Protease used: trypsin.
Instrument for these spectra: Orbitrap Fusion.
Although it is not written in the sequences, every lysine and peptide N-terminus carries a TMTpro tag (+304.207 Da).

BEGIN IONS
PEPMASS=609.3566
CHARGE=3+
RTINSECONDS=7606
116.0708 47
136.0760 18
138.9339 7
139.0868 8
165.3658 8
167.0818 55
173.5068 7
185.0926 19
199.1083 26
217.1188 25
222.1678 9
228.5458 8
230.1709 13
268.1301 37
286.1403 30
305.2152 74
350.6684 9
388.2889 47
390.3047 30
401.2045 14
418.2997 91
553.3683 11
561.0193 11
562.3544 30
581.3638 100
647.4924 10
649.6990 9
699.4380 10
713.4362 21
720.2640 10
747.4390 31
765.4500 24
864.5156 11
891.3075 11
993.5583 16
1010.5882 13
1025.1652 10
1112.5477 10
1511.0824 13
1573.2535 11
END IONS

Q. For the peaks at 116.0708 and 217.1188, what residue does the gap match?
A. gap=101.0480; residue=threonine (T); residue mass=101.0477

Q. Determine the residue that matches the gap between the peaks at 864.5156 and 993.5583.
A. The difference is 129.0427, which corresponds to glutamate (E), residue mass 129.0426.

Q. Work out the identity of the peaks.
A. y1 at 116.0708, y2 at 217.1188, y4 at 401.2045, b1 at 418.2997, b2 at 581.3638, b4 at 765.4500, b5 at 864.5156, b6 at 993.5583, b7 2+ at 713.4362, y2-H2O at 199.1083, y3-H2O at 286.1403, b4-H2O at 747.4390, a1 at 390.3047, a2 at 553.3683, internal PS-H2O at 167.0818, internal PS at 185.0926, internal EK at 562.3544, immonium Y at 136.0760, tag ion at 305.2152

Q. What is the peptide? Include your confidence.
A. LYPSVEKPSTP, 99%

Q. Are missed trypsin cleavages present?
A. No site was missed.